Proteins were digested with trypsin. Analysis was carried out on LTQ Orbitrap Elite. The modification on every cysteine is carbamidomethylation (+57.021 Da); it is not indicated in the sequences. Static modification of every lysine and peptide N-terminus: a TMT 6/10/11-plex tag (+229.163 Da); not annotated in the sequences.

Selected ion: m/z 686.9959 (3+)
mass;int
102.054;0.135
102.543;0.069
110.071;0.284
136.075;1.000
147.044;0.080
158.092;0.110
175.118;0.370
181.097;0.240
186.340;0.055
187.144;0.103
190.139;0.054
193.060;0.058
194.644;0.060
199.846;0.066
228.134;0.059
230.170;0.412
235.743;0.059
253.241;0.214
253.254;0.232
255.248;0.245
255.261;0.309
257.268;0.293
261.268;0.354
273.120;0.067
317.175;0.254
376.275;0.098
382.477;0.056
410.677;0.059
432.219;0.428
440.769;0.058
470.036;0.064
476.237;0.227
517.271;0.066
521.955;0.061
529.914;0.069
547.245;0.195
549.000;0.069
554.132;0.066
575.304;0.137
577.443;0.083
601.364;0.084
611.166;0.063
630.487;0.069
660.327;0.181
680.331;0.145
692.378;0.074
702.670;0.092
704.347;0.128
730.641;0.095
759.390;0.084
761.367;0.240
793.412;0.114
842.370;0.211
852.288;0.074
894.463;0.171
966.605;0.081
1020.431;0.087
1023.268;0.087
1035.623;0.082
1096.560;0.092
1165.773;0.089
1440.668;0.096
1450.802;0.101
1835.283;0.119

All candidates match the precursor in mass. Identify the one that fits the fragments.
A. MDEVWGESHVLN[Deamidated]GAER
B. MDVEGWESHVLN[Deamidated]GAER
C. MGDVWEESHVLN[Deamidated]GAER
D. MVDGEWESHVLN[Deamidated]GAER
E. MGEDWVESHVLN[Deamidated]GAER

B, i.e. MDVEGWESHVLN[Deamidated]GAER. Matched fragment ions of the b and y series: 7 for A, 9 for B, 5 for C, 7 for D and 5 for E.

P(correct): 99%
Identified fragments:
* 432.219 = y4
* 230.170 = cleaved tag
* 175.118 = y1
* 110.071 = imm. H
* 761.367 = b5
* 476.237 = b2
* 547.245 = y5
* 660.327 = y6
* 575.304 = b3
* 102.054 = imm. E
* 704.347 = b4
* 158.092 = y1-NH3
* 759.390 = y7